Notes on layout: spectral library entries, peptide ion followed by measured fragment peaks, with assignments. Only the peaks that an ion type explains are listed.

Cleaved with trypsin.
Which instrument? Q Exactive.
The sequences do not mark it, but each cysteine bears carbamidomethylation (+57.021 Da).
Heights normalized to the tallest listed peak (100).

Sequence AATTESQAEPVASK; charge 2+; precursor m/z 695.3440
    175.108   9 (int TT-CO)
    185.092   22 (int TT-H2O)
    203.102   9 (int TT)
    216.097   5 (int SQ)
    226.118   5 (b3-H2O)
    231.098   6 (int TE)
    234.145   24 (y2)
    244.130   6 (b3)
    305.181   28 (y3)
    327.166   21 (b4-H2O)
    501.303   100 (y5)
    701.380   35 (y7)
    829.438   7 (y8)
    916.468   46 (y9)
    1045.510   33 (y10)
    1146.571   11 (y11)
Reliability: 0.99